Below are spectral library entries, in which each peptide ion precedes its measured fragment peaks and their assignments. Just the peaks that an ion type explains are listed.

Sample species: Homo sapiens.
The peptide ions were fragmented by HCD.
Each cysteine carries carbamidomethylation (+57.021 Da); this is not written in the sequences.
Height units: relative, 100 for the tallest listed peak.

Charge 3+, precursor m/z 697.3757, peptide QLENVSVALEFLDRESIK
101.071	10	a1
102.055	23	imm E
120.081	26	imm F
129.102	22	y1-H2O
130.086	22	y1-NH3
147.113	36	y1
214.155	33	a2
224.140	10	b2-H2O
225.123	17	b2-NH3
226.082	9	internal EN-H2O
242.150	12	b2
244.093	18	internal EN
258.145	11	internal SVA
316.690	9	y5²⁺
354.165	9	b3-NH3
468.207	10	b4-NH3
567.277	14	b5-NH3
632.371	11	y5
660.862	28	y11²⁺
691.374	72	p-H2O³⁺
691.706	100	p-NH3³⁺
710.395	16	y12²⁺
747.400	11	y6
753.912	66	y13²⁺
803.444	19	y14²⁺
916.482	10	y16-NH3²⁺
924.990	33	y16²⁺
1007.551	19	y8
1136.594	15	y9
1249.668	9	y10
1320.722	14	y11
Match confidence: 99%

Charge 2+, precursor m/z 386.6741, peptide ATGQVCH
110.072	25	imm H
131.082	3	internal TG-CO
145.098	43	a2
155.081	5	b2-H2O
156.077	100	y1
159.077	10	internal TG
173.093	32	b2
186.088	12	internal GQ
212.104	2	b3-H2O
285.156	3	internal GQV
287.136	3	internal TGQ
298.097	9	y2-H2O
316.108	30	y2
351.156	4	y6²⁺
415.177	23	y3
445.186	3	internal GQVC
526.208	9	y4-NH3
600.257	38	y5
701.299	7	y6
Match confidence: 98%

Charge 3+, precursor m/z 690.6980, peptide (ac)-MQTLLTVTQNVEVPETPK
129.103	23	y1-H2O
130.087	6	y1-NH3
146.064	19	a1
147.113	13	y1
174.058	18	b1
201.123	13	internal TV
212.103	46	internal QT-H2O
215.139	6	internal TL
227.103	6	internal PE
230.113	21	internal QT
244.166	31	y2
286.157	6	y5²⁺
302.117	29	b2
328.150	14	internal PET
344.157	7	internal TQN
345.215	7	y3
385.154	81	b3-H2O
403.165	34	b3
498.237	42	b4-H2O
516.250	13	b4
553.300	15	y5-H2O
571.309	100	y5
670.376	34	y6
781.403	11	y7-H2O
799.422	42	y7
1012.533	19	y9
Match confidence: 99%

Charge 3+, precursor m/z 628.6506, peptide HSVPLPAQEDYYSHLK
101.071	20	imm Q
110.072	52	imm H
129.102	12	y1-H2O
136.076	28	imm Y
147.113	20	y1
225.098	19	b2
297.156	20	internal PAQ
316.182	26	b6²⁺
324.168	20	b3
480.251	25	b9²⁺
516.297	16	b5-H2O
534.305	100	b5
647.352	19	y5
675.821	33	y11²⁺
702.393	8	b7
925.440	24	y7
1054.485	37	y8
1182.540	11	y9
1253.574	9	y10
Match confidence: 99%

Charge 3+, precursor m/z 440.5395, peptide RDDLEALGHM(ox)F
102.055	56	imm E
110.071	36	imm H
120.081	14	imm F
166.086	8	y1
167.092	7	internal GH-CO
195.087	28	internal GH
249.122	6	y2-CH4SO
308.171	15	internal LGH
310.647	11	y5²⁺
313.122	31	y2
342.123	15	internal GHM(ox)
379.208	12	internal ALGH
386.180	7	y3-CH4SO
387.161	100	b3
443.201	15	y4-CH4SO
450.180	15	y3
455.207	7	internal LGHM(ox)
500.246	93	b4
507.201	56	y4
556.285	9	y5-CH4SO
601.295	12	a5
620.285	21	y5
627.322	11	y6-CH4SO
629.287	94	b5
691.322	19	y6
700.325	64	b6
Match confidence: 99%

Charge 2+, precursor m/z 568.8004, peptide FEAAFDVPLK
120.081	100	imm F
129.102	10	y1-H2O
130.086	6	y1-NH3
147.113	19	y1
183.149	6	internal PL-CO
211.144	8	internal PL
249.123	86	a2
260.196	6	y2
277.118	60	b2
334.139	6	internal AFD
339.239	5	y3-H2O
348.155	18	b3
357.249	95	y3
405.175	11	internal AAFD
456.318	24	y4
571.345	11	y5
718.413	18	y6
789.450	18	y7
860.487	53	y8
989.530	8	y9
Match confidence: 99%